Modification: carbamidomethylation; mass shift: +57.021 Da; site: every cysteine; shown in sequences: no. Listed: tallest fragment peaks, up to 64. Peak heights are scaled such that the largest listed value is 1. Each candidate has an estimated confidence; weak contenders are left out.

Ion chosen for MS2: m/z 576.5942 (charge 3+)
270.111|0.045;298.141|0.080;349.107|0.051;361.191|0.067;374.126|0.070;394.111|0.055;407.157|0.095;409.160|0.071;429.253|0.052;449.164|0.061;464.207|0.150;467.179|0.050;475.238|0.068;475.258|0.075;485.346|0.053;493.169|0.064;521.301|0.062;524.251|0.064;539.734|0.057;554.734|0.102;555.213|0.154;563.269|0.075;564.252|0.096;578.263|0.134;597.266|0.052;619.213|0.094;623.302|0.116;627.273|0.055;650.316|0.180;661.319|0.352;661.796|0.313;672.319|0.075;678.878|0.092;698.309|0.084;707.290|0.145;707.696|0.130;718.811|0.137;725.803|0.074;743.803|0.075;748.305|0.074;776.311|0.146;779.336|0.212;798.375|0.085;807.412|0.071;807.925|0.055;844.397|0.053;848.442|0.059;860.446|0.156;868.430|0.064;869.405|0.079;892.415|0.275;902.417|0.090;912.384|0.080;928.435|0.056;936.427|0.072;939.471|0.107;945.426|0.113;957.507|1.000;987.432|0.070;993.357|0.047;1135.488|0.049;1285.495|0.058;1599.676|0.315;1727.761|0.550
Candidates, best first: {"KYDSTGMFHWCAPK": "high"}
Monoisotopic mass: 1726.7596 Da
Share of listed intensity explained: 18%
Backbone bonds with an ion: 8 of 13
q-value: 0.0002
From protein: Calcium-activated potassium channel subunit alpha-1 (KCNMA1, Q12791)
Precursor neutral mass: 1726.761 Da
Peak assignments:
270.111|0.045 ?;298.141|0.080 b5 2+;349.107|0.051 ?;361.191|0.067 ?;374.126|0.070 ?;394.111|0.055 ?;407.157|0.095 ?;409.160|0.071 ?;429.253|0.052 ?;449.164|0.061 ?;464.207|0.150 ?;467.179|0.050 ?;475.238|0.068 y4;475.258|0.075 ?;485.346|0.053 ?;493.169|0.064 ?;521.301|0.062 ?;524.251|0.064 ?;539.734|0.057 ?;554.734|0.102 ?;555.213|0.154 ?;563.269|0.075 ?;564.252|0.096 ?;578.263|0.134 ?;597.266|0.052 ?;619.213|0.094 ?;623.302|0.116 ?;627.273|0.055 b10 2+;650.316|0.180 ?;661.319|0.352 y5;661.796|0.313 ?;672.319|0.075 ?;678.878|0.092 ?;698.309|0.084 ?;707.290|0.145 b11 2+;707.696|0.130 ?;718.811|0.137 y12 2+;725.803|0.074 ?;743.803|0.075 ?;748.305|0.074 ?;776.311|0.146 ?;779.336|0.212 ?;798.375|0.085 y6;807.412|0.071 ?;807.925|0.055 ?;844.397|0.053 ?;848.442|0.059 ?;860.446|0.156 ?;868.430|0.064 ?;869.405|0.079 ?;892.415|0.275 ?;902.417|0.090 ?;912.384|0.080 b8-H2O;928.435|0.056 ?;936.427|0.072 ?;939.471|0.107 ?;945.426|0.113 y7;957.507|1.000 ?;987.432|0.070 ?;993.357|0.047 ?;1135.488|0.049 ?;1285.495|0.058 ?;1599.676|0.315 y13;1727.761|0.550 ?

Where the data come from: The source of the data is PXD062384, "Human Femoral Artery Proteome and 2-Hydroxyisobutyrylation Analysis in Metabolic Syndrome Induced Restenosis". Organism: Homo sapiens. Digestion protease: trypsin. The instrument used was timsTOF Pro. Fragment m/z values are singly charged equivalents where a charge could be assigned, and as recorded otherwise.